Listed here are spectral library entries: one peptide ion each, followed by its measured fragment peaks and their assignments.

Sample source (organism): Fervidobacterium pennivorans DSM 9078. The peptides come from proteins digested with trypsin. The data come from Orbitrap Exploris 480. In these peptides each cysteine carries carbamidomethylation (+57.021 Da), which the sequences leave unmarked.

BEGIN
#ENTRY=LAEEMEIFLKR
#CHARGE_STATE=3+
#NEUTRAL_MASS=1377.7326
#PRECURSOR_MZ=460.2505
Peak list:
MZ 120.081 | abundance 74 | ann imm. F,
MZ 129.102 | abundance 36,
MZ 130.065 | abundance 6,
MZ 136.076 | abundance 9,
MZ 146.096 | abundance 31,
MZ 157.133 | abundance 48 | ann a2,
MZ 173.092 | abundance 29,
MZ 175.119 | abundance 52 | ann y1,
MZ 185.130 | abundance 28 | ann b2,
MZ 185.164 | abundance 100,
MZ 191.118 | abundance 8,
MZ 197.129 | abundance 6,
MZ 199.181 | abundance 20,
MZ 201.085 | abundance 34,
MZ 213.159 | abundance 29,
MZ 215.102 | abundance 6,
MZ 226.542 | abundance 30,
MZ 226.574 | abundance 10,
MZ 227.176 | abundance 7,
MZ 228.135 | abundance 6,
MZ 231.097 | abundance 11,
MZ 233.096 | abundance 8,
MZ 241.081 | abundance 11,
MZ 259.092 | abundance 21,
MZ 260.139 | abundance 19,
MZ 261.090 | abundance 20,
MZ 274.188 | abundance 22,
MZ 288.134 | abundance 27,
MZ 303.215 | abundance 12 | ann y2,
MZ 330.130 | abundance 17 | ann internal-AEE,
MZ 338.730 | abundance 7 | ann y5++,
MZ 362.199 | abundance 9,
MZ 372.125 | abundance 13,
MZ 403.232 | abundance 6,
MZ 416.296 | abundance 22 | ann y3,
MZ 468.771 | abundance 13 | ann y7++,
MZ 477.227 | abundance 20,
MZ 508.266 | abundance 16,
MZ 517.272 | abundance 16,
MZ 524.287 | abundance 11 | ann y8-H2O++,
MZ 526.762 | abundance 24,
MZ 533.290 | abundance 6 | ann y8++,
MZ 563.366 | abundance 56 | ann y4,
MZ 583.301 | abundance 8,
MZ 583.805 | abundance 8,
MZ 588.804 | abundance 12 | ann y9-H2O++,
MZ 630.359 | abundance 17,
MZ 631.356 | abundance 36,
MZ 636.360 | abundance 7,
MZ 662.351 | abundance 7,
MZ 676.450 | abundance 46 | ann y5,
MZ 723.402 | abundance 13,
MZ 724.395 | abundance 7,
MZ 728.376 | abundance 6,
MZ 771.409 | abundance 6,
MZ 805.498 | abundance 44 | ann y6,
MZ 838.422 | abundance 9,
MZ 839.413 | abundance 6,
MZ 924.447 | abundance 9,
MZ 936.534 | abundance 33 | ann y7,
MZ 953.450 | abundance 51,
MZ 1052.513 | abundance 27,
MZ 1065.562 | abundance 18 | ann y8,
MZ 1066.580 | abundance 12
END
Assignment confidence: near certain, 99%